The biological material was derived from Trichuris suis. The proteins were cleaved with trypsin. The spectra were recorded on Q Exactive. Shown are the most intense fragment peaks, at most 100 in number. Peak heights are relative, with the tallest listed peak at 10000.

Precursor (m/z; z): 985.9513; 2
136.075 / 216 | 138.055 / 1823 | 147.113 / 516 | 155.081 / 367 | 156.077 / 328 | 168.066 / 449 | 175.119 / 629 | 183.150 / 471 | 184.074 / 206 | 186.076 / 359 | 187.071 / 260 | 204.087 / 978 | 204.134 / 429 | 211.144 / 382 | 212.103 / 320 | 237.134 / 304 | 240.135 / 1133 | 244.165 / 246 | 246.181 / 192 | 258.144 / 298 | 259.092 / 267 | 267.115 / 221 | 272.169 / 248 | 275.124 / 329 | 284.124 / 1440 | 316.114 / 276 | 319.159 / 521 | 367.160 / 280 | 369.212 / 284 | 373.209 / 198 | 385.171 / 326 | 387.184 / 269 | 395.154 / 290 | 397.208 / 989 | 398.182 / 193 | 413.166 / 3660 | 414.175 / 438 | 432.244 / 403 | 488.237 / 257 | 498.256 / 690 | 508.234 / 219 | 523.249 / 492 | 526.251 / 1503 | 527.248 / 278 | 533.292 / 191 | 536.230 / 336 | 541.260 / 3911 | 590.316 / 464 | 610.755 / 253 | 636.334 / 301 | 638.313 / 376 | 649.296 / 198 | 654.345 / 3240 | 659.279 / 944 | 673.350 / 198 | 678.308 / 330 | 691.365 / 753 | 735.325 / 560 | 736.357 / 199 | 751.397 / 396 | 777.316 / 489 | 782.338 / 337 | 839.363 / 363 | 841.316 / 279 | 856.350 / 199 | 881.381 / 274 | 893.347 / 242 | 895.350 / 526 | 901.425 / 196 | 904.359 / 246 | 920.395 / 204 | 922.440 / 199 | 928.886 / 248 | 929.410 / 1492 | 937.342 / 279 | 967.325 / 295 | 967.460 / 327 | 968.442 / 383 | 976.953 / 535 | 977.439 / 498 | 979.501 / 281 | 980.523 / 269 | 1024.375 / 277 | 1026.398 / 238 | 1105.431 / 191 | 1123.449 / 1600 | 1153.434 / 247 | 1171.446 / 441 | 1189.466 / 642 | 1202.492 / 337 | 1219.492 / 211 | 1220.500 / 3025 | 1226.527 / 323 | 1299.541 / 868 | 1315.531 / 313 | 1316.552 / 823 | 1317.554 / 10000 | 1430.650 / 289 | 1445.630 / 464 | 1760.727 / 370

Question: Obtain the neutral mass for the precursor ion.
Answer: Taking the proton mass 1.00728 off the m/z and then multiplying by 2 gives 1969.888 Da.

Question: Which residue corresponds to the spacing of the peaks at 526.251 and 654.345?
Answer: The gap equals 128.094 and corresponds to lysine (K), which has a residue mass of 128.095.

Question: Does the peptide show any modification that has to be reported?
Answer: Reportable modification: yes; carbamidomethylation on C11 and carbamidomethylation on C14.

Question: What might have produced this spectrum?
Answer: IPGEEKPPPMC(cam)GHC(cam)SFK
Estimated confidence: confident, 99%

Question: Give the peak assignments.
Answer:
147.113  y1
155.081  internal-PG
183.150  a2
187.071  internal-GE
211.144  b2
240.135  internal-EK-H2O
258.144  internal-EK
259.092  internal-EE
284.124  internal-PGE
316.114  internal-GEE
369.212  a4
387.184  internal-EEK
397.208  b4
413.166  internal-PGEE
498.256  a5
526.251  b5
541.260  internal-PGEEK
610.755  y10 2+
636.334  b6-H2O
638.313  internal-PGEEKP
654.345  b6
659.279  y11 2+
678.308  y5
735.325  y6
751.397  b7
839.363  b15 2+
895.350  y7
920.395  y16-H2O 2+
929.410  y16 2+
976.953  parent-H2O 2+
977.439  parent-NH3 2+
1026.398  y8
1105.431  y9-H2O
1123.449  y9
1202.492  y10-H2O
1220.500  y10
1299.541  y11-H2O
1317.554  y11
1430.650  b13

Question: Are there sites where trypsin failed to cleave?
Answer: Missed sites: 0.

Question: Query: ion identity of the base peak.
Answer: The ion observed at m/z 1317.554 is y11. It represents the last 11 residues (PPPMCGHCSFK), charge 1+.

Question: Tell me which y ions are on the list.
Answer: y1, y5, y6, y7, y8, y9, y10, y11 and y16.